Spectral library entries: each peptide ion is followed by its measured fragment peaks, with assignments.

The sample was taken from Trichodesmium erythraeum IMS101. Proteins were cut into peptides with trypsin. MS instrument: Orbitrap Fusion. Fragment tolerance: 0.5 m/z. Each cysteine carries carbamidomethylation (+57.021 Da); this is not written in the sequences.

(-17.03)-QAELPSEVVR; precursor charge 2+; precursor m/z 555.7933
(686.4 1.000) [y6]|(687.3 0.374)
(414.2 0.217)|(589.3 0.179) [y5]
(701.4 0.110)|(343.6 0.110) [y6^2+]
(141.0 0.109)|(567.3 0.103)
(183.1 0.092) [b2]|(373.2 0.090) [y3]
(312.1 0.086) [b3]|(177.1 0.082)
(175.1 0.078) [y1]|(673.3 0.076)
(744.4 0.075)|(147.1 0.075)
(298.1 0.069)|(136.1 0.068)
(130.2 0.068)|(669.3 0.066) [y6-NH3]
(270.1 0.066)|(814.5 0.066)
(129.2 0.063)|(314.1 0.063)
(344.1 0.062)|(688.3 0.060)
(340.2 0.055)|(526.8 0.055)
(413.2 0.052)|(668.4 0.051) [y6-H2O]
(590.3 0.050) [y5 13C]|(502.3 0.050) [y4]
(841.4 0.048)|(680.3 0.048)
(385.1 0.047)|(155.1 0.045) [a2]
(425.1 0.043) [b4]|(268.1 0.043)
(498.2 0.042)|(549.2 0.041)
(397.2 0.041) [a4]|(435.2 0.040)
(504.2 0.040) [b5-H2O]|(218.2 0.038)
(239.0 0.038)|(527.3 0.038)
(286.1 0.038)|(614.4 0.037)
(877.4 0.037)|(686.9 0.037)
(585.3 0.037)|(352.2 0.037)
(274.1 0.036) [y2]|(243.1 0.036)
(799.4 0.035) [y7]|(260.1 0.033)
(579.2 0.033)|(439.2 0.032)
(955.6 0.032)|(415.2 0.032)
(537.2 0.031)|(449.2 0.031)
(411.2 0.030)|(586.3 0.029)
Posterior probability: 0.99